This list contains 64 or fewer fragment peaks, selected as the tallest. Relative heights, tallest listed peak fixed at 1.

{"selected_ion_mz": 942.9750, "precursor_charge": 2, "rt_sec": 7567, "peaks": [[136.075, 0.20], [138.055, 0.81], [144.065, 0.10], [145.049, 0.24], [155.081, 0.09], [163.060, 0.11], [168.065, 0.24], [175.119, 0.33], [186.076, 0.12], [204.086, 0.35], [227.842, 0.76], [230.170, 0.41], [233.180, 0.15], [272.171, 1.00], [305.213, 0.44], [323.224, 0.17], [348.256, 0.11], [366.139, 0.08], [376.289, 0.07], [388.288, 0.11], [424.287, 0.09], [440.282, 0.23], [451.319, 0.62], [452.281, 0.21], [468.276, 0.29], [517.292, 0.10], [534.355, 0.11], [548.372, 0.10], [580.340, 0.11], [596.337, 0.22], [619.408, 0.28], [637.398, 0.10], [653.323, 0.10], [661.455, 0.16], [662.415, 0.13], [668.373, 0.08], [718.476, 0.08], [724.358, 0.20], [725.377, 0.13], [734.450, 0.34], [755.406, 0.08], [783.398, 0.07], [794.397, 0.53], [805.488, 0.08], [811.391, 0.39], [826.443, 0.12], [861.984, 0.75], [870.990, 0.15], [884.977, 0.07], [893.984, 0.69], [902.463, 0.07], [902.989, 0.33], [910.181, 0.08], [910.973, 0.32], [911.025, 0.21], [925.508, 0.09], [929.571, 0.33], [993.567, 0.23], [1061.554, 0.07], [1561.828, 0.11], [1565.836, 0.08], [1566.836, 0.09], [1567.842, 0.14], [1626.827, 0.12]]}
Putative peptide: (tmtpro)-YQES(ph)PGIQM(ox)K(tmtpro) - confident, 99%
Mods: a TMTpro tag on the N-terminus, phosphorylation on S4, oxidation on M9 and a TMTpro tag on K10 | Chemical formula: C67[13C]14H132N15[15N]4O27PS | Monoisotopic mass: 1883.9349 Da | Error: +0.3 ppm | Matched intensity: 32% | Backbone bonds with an ion: 5 of 9 | Observed mass: 1883.935 Da | Order taken from the database: P5-M9
Matched peaks:
- 136.08: immonium Y
- 305.21: intact tag
- 440.28: a1
- 451.32: y1
- 468.28: b1
- 534.36: y2-CH4SO
- 580.34: y2-H2O
- 596.34: b2
- 662.42: y3-CH4SO
- 725.38: b3
- 794.40: b4-H3PO4
- 893.98: parent-H3PO4^2
- 910.97: parent-CH4SO^2
- 929.57: y6-CH4SO
- 993.57: y6
- 1061.55: b7-H3PO4
Further peaks fit a co-eluting peptide: (tmtpro)-TC(cam)SASPGC(cam)C(cam)GSM(ox)M(ox)GQDAPWK(tmtpro) (3+), giving y2 637.40, b3 653.32, b4 724.36, y3 734.45, y4 805.49, b5 811.39

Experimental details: The biological source of the sample is Homo sapiens. Sample details: method: TMTpro 18-plex, Orbitrap HCD MS2. Digestion was done with trypsin. Fragmentation was done with HCD.